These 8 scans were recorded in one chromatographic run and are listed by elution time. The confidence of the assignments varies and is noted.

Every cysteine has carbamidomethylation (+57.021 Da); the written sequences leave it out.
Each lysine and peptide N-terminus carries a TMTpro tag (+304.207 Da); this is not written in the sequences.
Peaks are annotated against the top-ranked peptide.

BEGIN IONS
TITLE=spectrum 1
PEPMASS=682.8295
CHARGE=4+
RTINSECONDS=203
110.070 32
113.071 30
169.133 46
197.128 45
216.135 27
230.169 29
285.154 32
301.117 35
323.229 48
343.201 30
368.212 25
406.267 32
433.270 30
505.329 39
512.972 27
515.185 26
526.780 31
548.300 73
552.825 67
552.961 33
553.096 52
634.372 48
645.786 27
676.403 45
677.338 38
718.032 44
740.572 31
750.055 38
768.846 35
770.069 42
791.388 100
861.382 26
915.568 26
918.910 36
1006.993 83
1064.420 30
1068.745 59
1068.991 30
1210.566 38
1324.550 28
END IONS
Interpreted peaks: 110.07 imm H; 406.27 b1; 505.33 b2; 634.37 b3; 768.85 y13++; 1064.42 y9-NH3; 1324.55 y11
Leading candidate: TVETRDGQ[+0.9840]VINETSQHHDDLE
P(correct): 0.20
Alternatives: TVETRDGQVIN[+0.9840]ETSQHHDDLE [0.10]; TVETRDGQVINETSQHHDDLE selected as M+1 [0.05]; another sequence or form [0.65]
Deamidation and a 13C precursor both add about 1 Da.
Measured neutral mass: 2727.289 Da

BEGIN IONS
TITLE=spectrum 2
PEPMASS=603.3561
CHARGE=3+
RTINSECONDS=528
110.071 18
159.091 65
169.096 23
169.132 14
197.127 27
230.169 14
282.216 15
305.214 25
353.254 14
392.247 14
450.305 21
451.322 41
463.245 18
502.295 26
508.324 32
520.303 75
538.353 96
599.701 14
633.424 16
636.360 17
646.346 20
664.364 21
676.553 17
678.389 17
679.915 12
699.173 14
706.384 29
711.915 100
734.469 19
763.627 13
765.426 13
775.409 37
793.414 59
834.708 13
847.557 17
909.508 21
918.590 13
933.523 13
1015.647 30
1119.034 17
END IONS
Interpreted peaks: 159.09 imm W; 169.10 PA internal; 169.13 LT[-18.0106]-CO internal; 197.13 LT[-18.0106] internal; 305.21 tag ion; 392.25 b1; 451.32 y1; 502.30 b2-H2O; 508.32 y7++; 520.30 b2; 538.35 y2; 633.42 y3-H2O; 636.36 y9-NH3++; 678.39 a3; 706.38 b3; 734.47 y4; 765.43 a4; 775.41 b4-H2O; 793.41 b4; 847.56 y5; 918.59 y6; 1015.65 y7
Leading candidate: SQWSPALT[-18.0106]ISK
P(correct): 0.55
Alternatives: another sequence or form [0.45]
Measured neutral mass: 1807.046 Da

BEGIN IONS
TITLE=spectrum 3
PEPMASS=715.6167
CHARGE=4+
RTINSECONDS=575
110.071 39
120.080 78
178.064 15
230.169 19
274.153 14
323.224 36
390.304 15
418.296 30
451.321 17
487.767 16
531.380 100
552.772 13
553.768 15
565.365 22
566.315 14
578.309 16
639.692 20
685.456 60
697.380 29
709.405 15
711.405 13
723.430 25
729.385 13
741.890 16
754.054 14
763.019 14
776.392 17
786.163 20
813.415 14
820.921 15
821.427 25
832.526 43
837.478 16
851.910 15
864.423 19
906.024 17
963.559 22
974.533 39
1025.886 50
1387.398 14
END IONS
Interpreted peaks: 110.07 imm H; 120.08 imm F; 390.30 a1; 418.30 b1; 451.32 y1; 531.38 b2; 565.37 y3; 566.32 y8++; 685.46 b4; 723.43 y5; 776.39 y12++; 821.43 y6-NH3; 832.53 b5; 963.56 b6
Leading candidate: IIPGFMCQGGDFTRHN[+0.9840]GTGGK
P(correct): 0.80
Alternatives: IIPGFMCQ[+0.9840]GGDFTRHNGTGGK [0.10]
Protein's organism: Homo sapiens
Measured neutral mass: 2858.438 Da

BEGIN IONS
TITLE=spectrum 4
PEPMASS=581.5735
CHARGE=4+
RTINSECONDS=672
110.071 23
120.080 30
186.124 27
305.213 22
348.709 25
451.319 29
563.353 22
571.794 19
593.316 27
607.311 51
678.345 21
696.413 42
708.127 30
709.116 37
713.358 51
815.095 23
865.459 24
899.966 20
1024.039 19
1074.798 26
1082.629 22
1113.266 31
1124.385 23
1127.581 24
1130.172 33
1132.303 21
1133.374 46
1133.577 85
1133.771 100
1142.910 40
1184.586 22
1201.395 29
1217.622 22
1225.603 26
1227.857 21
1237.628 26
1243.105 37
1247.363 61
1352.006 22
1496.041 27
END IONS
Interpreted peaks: none made
Leading candidate: not identified
Measured neutral mass: 2322.265 Da

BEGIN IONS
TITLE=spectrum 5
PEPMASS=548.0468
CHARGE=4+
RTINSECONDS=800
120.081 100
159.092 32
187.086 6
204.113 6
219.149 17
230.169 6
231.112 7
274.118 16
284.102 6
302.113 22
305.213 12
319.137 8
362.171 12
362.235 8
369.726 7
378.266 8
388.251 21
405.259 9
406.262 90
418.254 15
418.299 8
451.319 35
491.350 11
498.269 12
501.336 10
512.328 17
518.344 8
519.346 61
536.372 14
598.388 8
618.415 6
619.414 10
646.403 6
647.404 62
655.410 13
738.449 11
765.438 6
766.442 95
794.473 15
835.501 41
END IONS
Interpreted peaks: 120.08 imm F; 159.09 imm W; 274.12 DW-CO internal; 302.11 DW internal; 305.21 tag ion; 362.17 FVD internal; 369.73 y4++; 378.27 a1; 406.26 b1; 418.25 y5++; 451.32 y1; 491.35 a2; 498.27 y6++; 501.34 b2-H2O; 519.35 b2; 598.39 y2; 619.41 a3; 647.40 b3; 655.41 y3; 738.45 y4; 794.47 b4; 835.50 y5
Leading candidate: TIQFVDWCPT[-18.0106]GFK
P(correct): 0.90
Theoretical neutral mass: 2188.1636 Da
Error: -2.5 ppm
Measured neutral mass: 2188.158 Da
Residues whose order the peaks leave open: V5-W7

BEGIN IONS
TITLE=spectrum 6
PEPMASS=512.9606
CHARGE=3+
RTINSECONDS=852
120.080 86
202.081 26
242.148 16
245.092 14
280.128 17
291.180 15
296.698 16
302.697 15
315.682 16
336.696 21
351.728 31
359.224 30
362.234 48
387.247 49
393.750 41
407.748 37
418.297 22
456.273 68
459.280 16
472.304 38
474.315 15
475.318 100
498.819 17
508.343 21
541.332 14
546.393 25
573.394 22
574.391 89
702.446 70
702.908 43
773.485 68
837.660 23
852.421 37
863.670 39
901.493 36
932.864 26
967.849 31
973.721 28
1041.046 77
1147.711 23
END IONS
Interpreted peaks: 120.08 imm F; 242.15 ALG internal; 280.13 y2; 362.23 b1; 475.32 b2; 546.39 a3; 574.39 b3; 702.45 b4; 773.49 b5
Leading candidate: GLVQALGLSNFN
P(correct): 0.99
Theoretical neutral mass: 1535.8632 Da
Error: -2.1 ppm
Protein's organism: Homo sapiens
Measured neutral mass: 1535.860 Da
Cleavage: one end was not made by the enzyme
Residues whose order the peaks leave open: L6-N10, F11-N12

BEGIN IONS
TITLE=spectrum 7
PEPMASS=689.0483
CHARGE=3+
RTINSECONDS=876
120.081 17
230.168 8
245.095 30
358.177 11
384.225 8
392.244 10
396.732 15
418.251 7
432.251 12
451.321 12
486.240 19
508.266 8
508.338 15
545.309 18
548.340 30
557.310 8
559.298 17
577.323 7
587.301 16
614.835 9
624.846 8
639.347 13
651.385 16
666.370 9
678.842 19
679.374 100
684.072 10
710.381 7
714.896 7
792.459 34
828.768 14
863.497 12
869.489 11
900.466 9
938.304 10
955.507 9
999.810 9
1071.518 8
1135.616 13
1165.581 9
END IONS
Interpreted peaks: 358.18 PM[+15.9949]L internal; 392.24 b1; 486.24 PM[+15.9949]LQ internal; 548.34 b3; 651.39 a4; 679.37 b4; 792.46 b5; 863.50 b6; 1135.62 b10
Leading candidate: SVGMIAGGTGITPM[+15.9949]LQVI
P(correct): 0.80
Alternatives: SVGMIAGGTGITP[+15.9949]MLQVI [0.10]; another sequence or form [0.10]
The fragments leave the site open.
Protein's organism: Homo sapiens
Measured neutral mass: 2064.123 Da

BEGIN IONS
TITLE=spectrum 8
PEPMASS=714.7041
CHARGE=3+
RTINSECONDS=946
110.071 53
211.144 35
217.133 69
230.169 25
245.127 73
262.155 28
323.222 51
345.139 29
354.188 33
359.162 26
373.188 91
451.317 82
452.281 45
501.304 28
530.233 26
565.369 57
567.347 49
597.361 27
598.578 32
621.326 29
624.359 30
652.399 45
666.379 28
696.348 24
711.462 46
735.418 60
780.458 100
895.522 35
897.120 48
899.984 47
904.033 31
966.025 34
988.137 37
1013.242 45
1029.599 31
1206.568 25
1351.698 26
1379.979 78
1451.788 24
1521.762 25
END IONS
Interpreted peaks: 110.07 imm H; 452.28 b1; 565.37 b2; 652.40 b3; 780.46 b4; 1451.79 b10
Leading candidate: FLSQPFQVAEVFTGHM
P(correct): 0.50
Alternatives: another sequence or form [0.50]
Measured neutral mass: 2141.090 Da

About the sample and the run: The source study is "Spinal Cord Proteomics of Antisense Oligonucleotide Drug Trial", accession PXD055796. Origin (species): Homo sapiens. Sample details: run type: fraction series; material: spinal cord tissue; extract: high-pH reversed-phase peptide fraction; fraction: 24. The proteins underwent trypsin digestion. Peptides were fragmented with HCD and the spectra were recorded on Orbitrap Astral.